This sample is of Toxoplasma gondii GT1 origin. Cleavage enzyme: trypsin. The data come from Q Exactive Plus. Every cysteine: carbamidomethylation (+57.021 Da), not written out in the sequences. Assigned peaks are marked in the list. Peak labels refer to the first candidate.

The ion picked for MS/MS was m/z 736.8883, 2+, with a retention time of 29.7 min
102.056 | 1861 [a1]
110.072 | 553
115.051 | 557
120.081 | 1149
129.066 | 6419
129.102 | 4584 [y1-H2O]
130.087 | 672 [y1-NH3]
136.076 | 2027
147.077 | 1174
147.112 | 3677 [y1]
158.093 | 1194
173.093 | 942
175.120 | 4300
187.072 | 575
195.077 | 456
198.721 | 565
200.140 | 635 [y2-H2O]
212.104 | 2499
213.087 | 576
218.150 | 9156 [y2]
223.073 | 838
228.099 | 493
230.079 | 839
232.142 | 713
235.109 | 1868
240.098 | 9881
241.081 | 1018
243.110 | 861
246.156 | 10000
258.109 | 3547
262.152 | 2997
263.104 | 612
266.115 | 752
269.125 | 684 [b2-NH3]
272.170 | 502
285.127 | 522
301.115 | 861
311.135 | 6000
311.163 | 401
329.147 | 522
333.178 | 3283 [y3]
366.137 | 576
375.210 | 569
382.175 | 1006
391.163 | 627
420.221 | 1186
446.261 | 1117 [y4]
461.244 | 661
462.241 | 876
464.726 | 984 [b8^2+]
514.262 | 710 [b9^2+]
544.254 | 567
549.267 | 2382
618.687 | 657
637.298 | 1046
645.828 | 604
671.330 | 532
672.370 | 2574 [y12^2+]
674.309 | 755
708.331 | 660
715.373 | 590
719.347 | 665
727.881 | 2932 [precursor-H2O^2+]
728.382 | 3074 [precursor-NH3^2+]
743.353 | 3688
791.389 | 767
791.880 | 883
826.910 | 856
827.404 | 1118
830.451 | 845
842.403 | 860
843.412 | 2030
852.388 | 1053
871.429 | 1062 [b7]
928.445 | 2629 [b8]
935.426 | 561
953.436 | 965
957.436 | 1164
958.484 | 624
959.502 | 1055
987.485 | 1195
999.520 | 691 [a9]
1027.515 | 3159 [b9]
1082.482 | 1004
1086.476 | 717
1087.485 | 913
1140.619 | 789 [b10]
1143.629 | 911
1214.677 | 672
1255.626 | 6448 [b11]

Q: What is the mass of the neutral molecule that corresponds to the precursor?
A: 1471.762 Da, i.e. (m/z − 1.00728) × 2.

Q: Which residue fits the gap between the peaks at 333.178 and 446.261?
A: Here the gap is 113.083, a match for leucine or isoleucine (L/I) with its residue mass of 113.084.

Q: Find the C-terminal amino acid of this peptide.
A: Lysine (K).

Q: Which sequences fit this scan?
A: ERQETVQGVLDAK
Confidence in the match: near certain, 98%
Close rivals: n/a